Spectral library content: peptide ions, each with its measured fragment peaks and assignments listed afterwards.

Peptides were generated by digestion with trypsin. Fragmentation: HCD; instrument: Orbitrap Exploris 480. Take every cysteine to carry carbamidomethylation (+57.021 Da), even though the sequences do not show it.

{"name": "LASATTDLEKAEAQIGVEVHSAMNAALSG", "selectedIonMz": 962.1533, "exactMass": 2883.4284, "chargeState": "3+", "peaks": [[120.081, 208], [129.102, 178], [136.076, 213], [157.133, 429, "a2"], [163.071, 779, "y2"], [173.128, 204, "LS-CO internal"], [185.128, 540, "b2"], [201.123, 454, "LS internal"], [226.119, 160], [228.134, 175], [258.146, 149, "y3-H2O"], [272.160, 227, "b3"], [274.188, 137], [276.155, 321, "y3"], [325.187, 188, "b4-H2O"], [715.362, 370, "b14++"], [847.089, 230], [902.445, 156, "b9"], [925.417, 246], [996.452, 407], [1032.532, 144, "b20++"], [1033.028, 232, "b20++ isotope"], [1038.502, 146], [1067.489, 297], [1076.539, 191], [1098.538, 166], [1101.569, 158, "b11"], [1102.569, 173, "b22-H2O++"], [1111.570, 250, "b22++"], [1164.665, 168], [1177.087, 371, "b23++"], [1230.625, 182, "b12"], [1234.110, 430, "b24++"], [1234.609, 716, "b24++ isotope"], [1260.618, 145, "b25-H2O++"], [1269.629, 544, "b25++"], [1291.153, 151], [1301.656, 191, "b13"], [1305.146, 999, "b26++"], [1429.719, 208, "b14"]]}
Certainty: firm, 99%

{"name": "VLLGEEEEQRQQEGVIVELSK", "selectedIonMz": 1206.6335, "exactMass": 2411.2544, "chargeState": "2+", "peaks": [[120.081, 450], [129.102, 310, "y1-H2O"], [134.072, 357], [134.128, 595], [138.055, 488], [168.065, 230], [185.164, 232, "a2"], [186.076, 329], [204.086, 518], [213.159, 459, "b2"], [234.144, 528, "y2"], [347.228, 999, "y3"], [458.260, 194, "y4-H2O"], [476.270, 593, "y4"], [575.337, 756, "y5"], [688.423, 471, "y6"], [804.884, 261, "b14-NH3++"], [813.391, 684, "b14++"], [840.407, 245], [844.513, 368, "y8"], [848.928, 315], [854.412, 381, "b15-NH3++"], [862.924, 681, "b15++"], [919.467, 326, "b16++"], [973.559, 290, "y9"], [1093.494, 268], [1100.539, 307], [1101.060, 471], [1197.623, 482, "prec-H2O++"], [1311.653, 291, "b11"], [1333.876, 198], [1439.716, 341, "b12"], [1568.749, 505, "b13"], [1625.754, 230, "b14"], [1724.847, 379, "b15"], [1837.936, 311, "b16"], [1838.908, 399], [1937.007, 476, "b17"], [2067.047, 393], [2294.216, 227]]}
Certainty: firm, 99%

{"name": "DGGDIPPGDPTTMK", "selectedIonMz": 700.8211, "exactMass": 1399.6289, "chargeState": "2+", "peaks": [[110.071, 42], [129.066, 41], [129.102, 57, "y1-H2O"], [173.055, 111, "b2"], [175.119, 71], [178.053, 66], [186.087, 52], [228.098, 48], [230.077, 181, "b3"], [240.098, 53], [262.151, 59], [297.119, 57], [303.178, 37], [314.146, 40], [327.093, 67, "b4-H2O"], [343.124, 39], [345.104, 758, "b4"], [367.161, 131, "PPGD internal"], [375.234, 42], [412.182, 36], [413.166, 49], [423.704, 59, "y8++"], [430.192, 112, "a5"], [458.187, 46, "b5"], [472.231, 318, "y9++"], [528.204, 46], [577.301, 270, "y5"], [631.351, 90], [730.419, 43], [731.423, 46], [744.436, 101], [749.348, 52, "y7"], [750.353, 58], [797.348, 41], [815.357, 50], [846.401, 223, "y8"], [872.493, 87], [879.391, 41], [925.442, 61, "y9-H2O"], [943.452, 999, "y9"]]}
Certainty: firm, 99%